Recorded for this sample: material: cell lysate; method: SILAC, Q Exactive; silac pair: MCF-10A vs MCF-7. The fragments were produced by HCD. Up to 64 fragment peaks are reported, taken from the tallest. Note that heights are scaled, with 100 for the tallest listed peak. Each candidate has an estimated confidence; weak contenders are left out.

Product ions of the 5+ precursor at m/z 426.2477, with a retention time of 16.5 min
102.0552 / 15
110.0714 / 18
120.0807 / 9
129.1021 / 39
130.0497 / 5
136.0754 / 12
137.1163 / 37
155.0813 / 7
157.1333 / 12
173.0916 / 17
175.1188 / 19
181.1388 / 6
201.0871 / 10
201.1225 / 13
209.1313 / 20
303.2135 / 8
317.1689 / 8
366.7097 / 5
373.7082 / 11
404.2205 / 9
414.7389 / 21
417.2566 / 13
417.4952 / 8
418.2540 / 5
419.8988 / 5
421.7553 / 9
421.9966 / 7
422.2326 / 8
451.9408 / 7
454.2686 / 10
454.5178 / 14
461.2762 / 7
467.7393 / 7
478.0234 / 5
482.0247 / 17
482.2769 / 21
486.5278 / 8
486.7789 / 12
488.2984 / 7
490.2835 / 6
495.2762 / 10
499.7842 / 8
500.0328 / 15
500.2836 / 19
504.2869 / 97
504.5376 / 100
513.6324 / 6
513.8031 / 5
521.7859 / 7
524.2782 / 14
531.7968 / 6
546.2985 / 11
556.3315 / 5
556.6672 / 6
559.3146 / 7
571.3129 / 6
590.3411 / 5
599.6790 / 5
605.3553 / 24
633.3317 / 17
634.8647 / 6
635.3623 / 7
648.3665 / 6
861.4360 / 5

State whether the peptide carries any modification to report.
No modification to report.

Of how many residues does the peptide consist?
17 residues long.

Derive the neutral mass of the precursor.
M = (m/z − 1.00728) × 5 = 2126.202 Da.

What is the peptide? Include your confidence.
IAEFKRKHKKDISENKR, confident

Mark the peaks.
102.0552 = imm. E, 110.0714 = imm. H, 120.0807 = imm. F, 157.1333 = a2, 175.1188 = y1, 209.1313 = y3²⁺, 303.2135 = y2, 317.1689 = y5²⁺, 373.7082 = y6²⁺, 417.2566 = y3, 461.2762 = b11³⁺, 495.2762 = y8²⁺, 513.6324 = y12³⁺, 546.2985 = y4, 556.3315 = y13³⁺, 556.6672 = y13³⁺ isotope, 559.3146 = y9²⁺, 605.3553 = y14³⁺, 633.3317 = y5, 648.3665 = y15³⁺, 861.4360 = y7

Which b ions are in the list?
b11.

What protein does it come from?
Heat shock cognate 71 kDa protein (HSPA8, P11142), residues 242 to 258.

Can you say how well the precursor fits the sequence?
The error is -2.4 ppm, given a calculated m/z of 426.2487.